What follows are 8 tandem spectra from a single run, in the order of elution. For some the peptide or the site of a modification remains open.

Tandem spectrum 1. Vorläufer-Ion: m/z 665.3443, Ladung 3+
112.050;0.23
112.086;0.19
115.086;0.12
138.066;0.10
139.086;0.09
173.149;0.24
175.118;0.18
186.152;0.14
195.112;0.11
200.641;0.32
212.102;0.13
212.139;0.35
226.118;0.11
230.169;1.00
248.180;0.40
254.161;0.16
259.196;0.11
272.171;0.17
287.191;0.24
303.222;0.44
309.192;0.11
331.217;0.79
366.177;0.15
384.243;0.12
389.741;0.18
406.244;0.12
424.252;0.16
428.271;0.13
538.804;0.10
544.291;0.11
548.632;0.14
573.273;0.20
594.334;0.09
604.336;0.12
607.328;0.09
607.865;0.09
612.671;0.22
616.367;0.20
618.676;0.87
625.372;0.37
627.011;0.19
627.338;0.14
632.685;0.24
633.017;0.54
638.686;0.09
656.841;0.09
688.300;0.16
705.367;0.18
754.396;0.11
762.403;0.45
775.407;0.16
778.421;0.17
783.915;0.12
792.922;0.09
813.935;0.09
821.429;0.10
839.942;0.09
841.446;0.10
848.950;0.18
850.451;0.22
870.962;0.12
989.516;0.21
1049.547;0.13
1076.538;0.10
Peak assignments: 175.12: y1 | 272.17: y2 | 1049.55: y9 | 331.22: b1 | 428.27: b2 | 389.74: b5++ | 254.16: y2-H2O | 821.43: y7-NH3 | 424.25: b6-H3PO4++ | 303.22: a1 | 632.69: prec-H3PO4+++ | 112.09: imm(R-NH3) | 230.17: whole tag
Candidate sequences: {"(tmt)-TPPPRS(ph)PNPSPERPR": "strong, 90%"}
Precursor mass error: +0.7 ppm
Intensity explained: 29%
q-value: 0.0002
Source protein: Centrosomal protein of 89 kDa (CEP89, Q96ST8)
Organism: Homo sapiens

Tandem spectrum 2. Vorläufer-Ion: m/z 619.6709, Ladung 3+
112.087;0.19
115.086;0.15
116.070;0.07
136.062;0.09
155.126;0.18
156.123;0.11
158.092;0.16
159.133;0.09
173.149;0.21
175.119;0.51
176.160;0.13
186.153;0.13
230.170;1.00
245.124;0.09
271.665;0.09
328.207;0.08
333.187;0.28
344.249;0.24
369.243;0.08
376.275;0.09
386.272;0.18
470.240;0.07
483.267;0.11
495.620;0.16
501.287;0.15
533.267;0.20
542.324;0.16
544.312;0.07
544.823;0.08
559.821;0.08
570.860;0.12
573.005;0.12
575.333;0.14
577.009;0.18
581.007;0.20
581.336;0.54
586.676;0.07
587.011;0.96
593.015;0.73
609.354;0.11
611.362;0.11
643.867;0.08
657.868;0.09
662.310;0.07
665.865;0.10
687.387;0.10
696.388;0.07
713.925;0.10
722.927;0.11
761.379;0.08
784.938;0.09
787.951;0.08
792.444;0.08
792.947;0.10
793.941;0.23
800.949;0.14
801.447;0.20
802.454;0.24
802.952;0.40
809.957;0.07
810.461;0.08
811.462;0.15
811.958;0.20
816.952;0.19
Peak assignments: 175.12: y1 | 333.19: y3 | 533.27: y5 | 662.31: y6 | 761.38: y7 | 559.82: y8++ | 609.35: y9++ | 386.27: b1 | 158.09: y1-NH3 | 245.12: y2-NH3 | 643.87: y10-H3PO4++ | 687.39: y11-H3PO4++ | 542.32: b3-H3PO4 | 271.67: b3-H3PO4++ | 713.93: b9-H3PO4++ | 587.01: prec-H3PO4+++ | 112.09: imm(R-NH3) | 230.17: whole tag
Candidate sequences: {"(tmt)-RSS(ph)VK(tmt)VEAEASR": "moderate, 80%", "(tmt)-RS(ph)SVK(tmt)VEAEASR": "very weak, 20%"}
Source protein: NGFI-A-binding protein 2 (NAB2, Q15742)
Organism: Homo sapiens

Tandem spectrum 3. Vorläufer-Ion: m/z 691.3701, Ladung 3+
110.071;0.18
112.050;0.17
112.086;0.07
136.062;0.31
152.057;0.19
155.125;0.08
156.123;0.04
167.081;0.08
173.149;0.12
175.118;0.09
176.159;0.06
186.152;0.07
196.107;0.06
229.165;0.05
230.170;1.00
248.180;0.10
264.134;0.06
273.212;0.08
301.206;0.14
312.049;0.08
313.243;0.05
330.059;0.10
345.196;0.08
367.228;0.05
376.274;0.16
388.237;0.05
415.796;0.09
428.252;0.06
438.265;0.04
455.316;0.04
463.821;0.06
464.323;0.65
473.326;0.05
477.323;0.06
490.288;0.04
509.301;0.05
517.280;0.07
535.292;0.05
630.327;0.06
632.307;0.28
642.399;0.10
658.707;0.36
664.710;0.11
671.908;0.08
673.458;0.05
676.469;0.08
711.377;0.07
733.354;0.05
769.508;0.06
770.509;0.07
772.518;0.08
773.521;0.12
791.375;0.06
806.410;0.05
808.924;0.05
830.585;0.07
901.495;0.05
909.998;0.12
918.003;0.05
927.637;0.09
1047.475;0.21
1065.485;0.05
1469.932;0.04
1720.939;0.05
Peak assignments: 376.27: y1 | 830.59: y3 | 415.80: y3++ | 927.64: y4 | 464.32: y4++ | 301.21: b1 | 388.24: b2 | 517.28: b3 | 632.31: b4 | 733.35: b5 | 671.91: y9-H3PO4++ | 1047.48: b9-H3PO4 | 273.21: a1 | 658.71: prec-H3PO4+++ | 230.17: whole tag
Candidate sequences: {"(tmt)-ASEDTTSGS(ph)PPK(tmt)K(tmt)": "weak, 60%", "(tmt)-ASEDTT(ph)SGSPPK(tmt)K(tmt)": "very weak, 20%", "(tmt)-ASEDTTS(ph)GSPPK(tmt)K(tmt)": "very weak, 15%"}
Source protein: Apoptosis inhibitor 5 (API5, Q9BZZ5)
Organism: Homo sapiens

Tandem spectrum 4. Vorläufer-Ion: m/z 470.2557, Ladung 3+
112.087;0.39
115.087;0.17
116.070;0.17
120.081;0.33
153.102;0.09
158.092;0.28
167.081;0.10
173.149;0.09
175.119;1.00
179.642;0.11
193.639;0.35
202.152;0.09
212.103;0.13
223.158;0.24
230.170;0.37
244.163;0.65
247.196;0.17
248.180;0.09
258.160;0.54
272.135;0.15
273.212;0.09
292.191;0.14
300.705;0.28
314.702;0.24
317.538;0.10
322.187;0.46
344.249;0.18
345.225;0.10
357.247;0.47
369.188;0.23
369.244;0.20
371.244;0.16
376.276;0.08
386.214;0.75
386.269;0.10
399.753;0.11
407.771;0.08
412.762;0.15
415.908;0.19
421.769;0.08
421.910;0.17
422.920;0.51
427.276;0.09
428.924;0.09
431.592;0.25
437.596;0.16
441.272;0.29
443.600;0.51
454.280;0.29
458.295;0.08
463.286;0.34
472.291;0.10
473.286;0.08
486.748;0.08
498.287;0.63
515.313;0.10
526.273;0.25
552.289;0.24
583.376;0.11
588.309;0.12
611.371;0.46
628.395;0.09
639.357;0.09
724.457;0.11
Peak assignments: 175.12: y1 | 386.21: y3 | 386.27: b1 | 193.64: b1++ | 515.31: b2 | 258.16: b2++ | 628.40: b3 | 314.70: b3++ | 371.24: b4++ | 421.77: b5++ | 158.09: y1-NH3 | 272.14: y2-NH3 | 369.19: y3-NH3 | 498.29: b2-NH3 | 611.37: b3-NH3 | 724.46: b4-NH3 | 412.76: b5-H2O++ | 463.29: b6-H3PO4++ | 552.29: b7-NH3++ | 437.60: prec-H3PO4+++ | 212.10: int(PN) | 112.09: imm(R-NH3) | 230.17: whole tag
Candidate sequences: {"(tmt)-REILTT(ph)PNR": "weak, 60%", "(tmt)-REILT(ph)TPNR": "weak, 40%"}
Source protein: Maternal embryonic leucine zipper kinase (MELK, Q14680)
Organism: Homo sapiens

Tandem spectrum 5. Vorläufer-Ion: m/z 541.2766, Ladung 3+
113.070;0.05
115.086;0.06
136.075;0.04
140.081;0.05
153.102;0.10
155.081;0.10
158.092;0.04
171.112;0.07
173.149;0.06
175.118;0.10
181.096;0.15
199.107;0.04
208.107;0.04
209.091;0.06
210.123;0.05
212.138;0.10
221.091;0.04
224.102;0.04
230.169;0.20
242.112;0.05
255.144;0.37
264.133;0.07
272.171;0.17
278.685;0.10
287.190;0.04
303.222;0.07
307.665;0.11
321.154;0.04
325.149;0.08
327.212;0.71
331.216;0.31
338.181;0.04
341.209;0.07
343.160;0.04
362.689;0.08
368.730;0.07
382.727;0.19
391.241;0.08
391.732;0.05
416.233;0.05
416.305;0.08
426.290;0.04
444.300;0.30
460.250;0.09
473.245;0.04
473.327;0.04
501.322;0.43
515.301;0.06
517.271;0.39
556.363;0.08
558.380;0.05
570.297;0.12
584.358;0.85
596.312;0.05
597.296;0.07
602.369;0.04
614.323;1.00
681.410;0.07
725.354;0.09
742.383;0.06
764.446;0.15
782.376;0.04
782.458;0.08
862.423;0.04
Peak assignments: 175.12: y1 | 272.17: y2 | 460.25: y4 | 517.27: y5 | 614.32: y6 | 307.67: y6++ | 742.38: y7 | 331.22: b1 | 444.30: b2 | 501.32: b3 | 158.09: y1-NH3 | 255.14: y2-NH3 | 596.31: y6-H2O | 597.30: y6-NH3 | 725.35: y7-NH3 | 362.69: y7-H2O++ | 426.29: b2-H2O | 584.36: b4-H3PO4 | 681.41: b5-H3PO4 | 782.46: b6-H3PO4 | 862.42: b6-H2O | 303.22: a1 | 416.31: a2 | 473.33: a3 | 155.08: int(PG) | 171.11: int(LG) | 181.10: int(PT-H2O) | 199.11: int(PT) | 224.10: int(PGS-H2O) | 242.11: int(PGS) | 343.16: int(PGST) | 230.17: whole tag
Candidate sequences: {"(tmt)-TLGT(ph)PTQPGSTPR": "strong, 85%", "(tmt)-TLGTPT(ph)QPGSTPR": "very weak, 15%"}
Precursor mass error: +0.3 ppm
Intensity explained: 67%
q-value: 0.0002
Source protein: Nucleoporin NUP35 (NUP35, Q8NFH5)
Organism: Homo sapiens

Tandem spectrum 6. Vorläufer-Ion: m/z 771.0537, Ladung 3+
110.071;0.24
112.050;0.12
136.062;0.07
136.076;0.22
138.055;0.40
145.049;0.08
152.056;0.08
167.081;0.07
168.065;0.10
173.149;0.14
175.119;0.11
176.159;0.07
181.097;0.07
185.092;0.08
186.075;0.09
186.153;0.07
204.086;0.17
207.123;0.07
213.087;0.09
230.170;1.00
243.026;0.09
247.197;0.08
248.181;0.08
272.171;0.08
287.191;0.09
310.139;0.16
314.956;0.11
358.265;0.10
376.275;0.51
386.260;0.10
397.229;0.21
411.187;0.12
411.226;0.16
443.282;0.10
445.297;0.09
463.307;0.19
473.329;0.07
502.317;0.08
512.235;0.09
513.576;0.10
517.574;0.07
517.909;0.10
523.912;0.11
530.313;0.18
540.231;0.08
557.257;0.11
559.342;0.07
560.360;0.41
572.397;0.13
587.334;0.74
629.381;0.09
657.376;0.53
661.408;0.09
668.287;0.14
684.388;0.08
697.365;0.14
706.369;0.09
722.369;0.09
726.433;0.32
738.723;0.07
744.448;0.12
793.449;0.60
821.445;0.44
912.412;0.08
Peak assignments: 376.28: y1 | 463.31: y2 | 560.36: y3 | 287.19: b1 | 386.26: b2 | 443.28: b3 | 530.31: b4 | 587.33: b5 | 684.39: b6 | 821.45: b7 | 411.23: b7++ | 445.30: y2-H2O | 272.17: y3-NH3++ | 629.38: y4-H3PO4 | 726.43: y5-H3PO4 | 358.27: a2 | 502.32: a4 | 559.34: a5 | 793.45: a7 | 310.14: int(PPD) | 411.19: int(PPDT) | 110.07: imm(H) | 230.17: whole tag
Candidate sequences: {"(tmt)-GVGSGPHPPDTQQPS(ph)PSK(tmt)": "moderate, 75%", "(tmt)-GVGSGPHPPDT(ph)QQPSPSK(tmt)": "very weak, 25%"}
Source protein: Tensin-3 (TNS3, Q68CZ2)
Organism: Homo sapiens

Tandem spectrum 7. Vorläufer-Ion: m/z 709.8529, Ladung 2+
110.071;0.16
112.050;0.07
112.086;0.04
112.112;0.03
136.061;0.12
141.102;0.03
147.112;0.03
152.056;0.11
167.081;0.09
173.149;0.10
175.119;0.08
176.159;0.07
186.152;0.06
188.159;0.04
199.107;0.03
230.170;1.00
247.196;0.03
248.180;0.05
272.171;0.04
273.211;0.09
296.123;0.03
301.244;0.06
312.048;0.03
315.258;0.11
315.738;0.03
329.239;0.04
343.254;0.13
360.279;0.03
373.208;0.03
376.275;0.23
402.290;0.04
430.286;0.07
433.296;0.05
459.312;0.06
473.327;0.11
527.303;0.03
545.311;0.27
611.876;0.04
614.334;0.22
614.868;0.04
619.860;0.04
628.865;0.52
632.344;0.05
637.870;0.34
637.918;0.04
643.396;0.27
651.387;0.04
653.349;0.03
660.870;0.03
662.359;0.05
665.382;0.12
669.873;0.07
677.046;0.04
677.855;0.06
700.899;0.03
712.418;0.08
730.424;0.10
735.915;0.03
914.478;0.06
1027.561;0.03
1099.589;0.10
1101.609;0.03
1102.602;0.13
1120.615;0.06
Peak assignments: 376.28: y1 | 343.25: b1 | 430.29: b2 | 545.31: b3 | 632.34: b4 | 459.31: y2-CH4SO | 527.30: b3-H2O | 614.33: b4-H2O | 315.26: a1 | 402.29: a2 | 660.87: prec-H3PO4++ | 677.86: prec-CH4SO++ | 230.17: whole tag
Candidate sequences: {"(tmt)-LSDSPS(ph)M(ox)K(tmt)": "moderate, 75%", "(tmt)-LSDS(ph)PSM(ox)K(tmt)": "very weak, 25%"}
Source protein: Polymerase delta-interacting protein 3 (POLDIP3, Q9BY77)
Organism: Homo sapiens

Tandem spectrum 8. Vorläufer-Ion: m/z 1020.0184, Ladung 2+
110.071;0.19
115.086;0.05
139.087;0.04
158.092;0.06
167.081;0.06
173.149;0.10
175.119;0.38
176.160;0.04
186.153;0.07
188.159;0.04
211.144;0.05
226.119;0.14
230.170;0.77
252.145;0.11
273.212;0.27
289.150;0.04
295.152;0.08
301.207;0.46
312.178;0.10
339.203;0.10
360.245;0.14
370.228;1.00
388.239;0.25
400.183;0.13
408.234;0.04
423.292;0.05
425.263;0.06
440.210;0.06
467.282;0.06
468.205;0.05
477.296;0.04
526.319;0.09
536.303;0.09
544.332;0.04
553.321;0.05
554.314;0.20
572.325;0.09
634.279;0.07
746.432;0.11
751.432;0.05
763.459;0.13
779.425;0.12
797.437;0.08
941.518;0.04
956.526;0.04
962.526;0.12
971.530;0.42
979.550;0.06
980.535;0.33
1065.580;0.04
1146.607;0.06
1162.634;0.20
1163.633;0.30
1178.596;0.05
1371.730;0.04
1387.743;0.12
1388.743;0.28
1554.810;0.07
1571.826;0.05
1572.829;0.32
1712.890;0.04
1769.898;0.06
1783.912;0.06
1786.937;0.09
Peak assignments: 175.12: y1 | 312.18: y2 | 425.26: y3 | 553.32: y4 | 763.46: y6 | 1065.58: y9 | 1162.63: y10 | 1387.74: y12 | 1571.83: y14 | 301.21: b1 | 468.21: b2 | 158.09: y1-NH3 | 295.15: y2-NH3 | 408.23: y3-NH3 | 746.43: y6-NH3 | 1554.81: y14-NH3 | 370.23: b2-H3PO4 | 467.28: b3-H3PO4 | 554.31: b4-H3PO4 | 634.28: b4-H2O | 779.43: b6-H3PO4 | 1178.60: b10-H3PO4 | 1388.74: b12-H3PO4 | 273.21: a1 | 440.21: a2 | 211.14: int(PL) | 226.12: int(PQ) | 339.20: int(QPL) | 400.18: int(QPSS) | 110.07: imm(H) | 230.17: whole tag
Candidate sequences: {"(tmt)-AS(ph)PSPQPSSQPLQIHR": "very strong, 99%"}
Precursor mass error: +1.1 ppm
Intensity explained: 61%
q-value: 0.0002
Source protein: Echinoderm microtubule-associated protein-like 4 (EML4, Q9HC35)
Organism: Homo sapiens

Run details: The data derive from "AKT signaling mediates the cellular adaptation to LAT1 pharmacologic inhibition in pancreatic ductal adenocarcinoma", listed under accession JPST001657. Taxonomy: Homo sapiens. The protease used was trypsin. Measurements were performed with Q Exactive as the instrument.